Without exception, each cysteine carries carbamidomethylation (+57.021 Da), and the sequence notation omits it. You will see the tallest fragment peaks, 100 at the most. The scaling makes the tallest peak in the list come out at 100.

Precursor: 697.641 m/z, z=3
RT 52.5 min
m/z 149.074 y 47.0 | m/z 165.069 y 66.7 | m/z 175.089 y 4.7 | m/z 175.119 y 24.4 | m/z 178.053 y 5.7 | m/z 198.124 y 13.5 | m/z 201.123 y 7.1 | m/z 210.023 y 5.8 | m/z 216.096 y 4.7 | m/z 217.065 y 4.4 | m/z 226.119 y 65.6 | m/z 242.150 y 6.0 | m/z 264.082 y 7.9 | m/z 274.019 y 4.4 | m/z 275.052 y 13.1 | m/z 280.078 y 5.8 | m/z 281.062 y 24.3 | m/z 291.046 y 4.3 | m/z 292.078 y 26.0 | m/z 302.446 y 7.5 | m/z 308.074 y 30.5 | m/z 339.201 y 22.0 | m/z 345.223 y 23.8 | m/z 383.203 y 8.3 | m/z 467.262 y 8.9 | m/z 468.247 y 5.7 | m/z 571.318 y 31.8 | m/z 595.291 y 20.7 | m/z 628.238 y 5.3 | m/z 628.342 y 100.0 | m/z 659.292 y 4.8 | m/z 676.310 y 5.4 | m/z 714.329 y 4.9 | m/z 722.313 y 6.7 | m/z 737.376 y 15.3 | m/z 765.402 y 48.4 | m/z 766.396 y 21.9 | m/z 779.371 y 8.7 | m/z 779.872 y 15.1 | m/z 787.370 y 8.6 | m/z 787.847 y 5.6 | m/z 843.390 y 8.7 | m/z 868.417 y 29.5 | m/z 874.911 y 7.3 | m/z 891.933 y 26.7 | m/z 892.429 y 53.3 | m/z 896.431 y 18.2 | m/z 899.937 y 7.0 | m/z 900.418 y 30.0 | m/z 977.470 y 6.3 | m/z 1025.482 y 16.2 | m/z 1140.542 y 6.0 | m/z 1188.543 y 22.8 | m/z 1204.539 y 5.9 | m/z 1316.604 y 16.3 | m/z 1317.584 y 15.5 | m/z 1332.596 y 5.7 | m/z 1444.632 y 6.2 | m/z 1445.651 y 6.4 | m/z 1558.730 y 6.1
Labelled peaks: 175.119 (y1), 345.223 (y3), 571.318 (y5), 628.342 (y6), 765.402 (y7), 383.203 (y7^2+), 896.431 (y8), 1025.482 (y9), 1188.543 (y10), 1317.584 (y11), 659.292 (y11^2+), 1445.651 (y12), 1558.730 (y13), 779.872 (y13^2+), 892.429 (y15^2+), 308.074 (b2), 714.329 (y12-H2O^2+), 280.078 (a2), 676.310 (precursor-CH4SO^3+), 198.124 (int(PQ-CO)), 226.119 (int(PQ)), 242.150 (int(QL)), 339.201 (int(PQL)), 467.262 (int(PQLQ))
Match: M(+15.99)CPQLQQ(+0.98)YEMHGPEGLR [more likely than not]; or M(+15.99)CPQLQ(+0.98)QYEMHGPEGLR [less likely]
Source protein: Alpha-2-macroglobulin (A2M, P01023)
Protein positions: 688-704
Measured neutral mass: 2089.901 Da

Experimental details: In terms of species, the sample is from Homo sapiens. Enzymatic digestion was performed using trypsin. Source instrument: Q Exactive HF.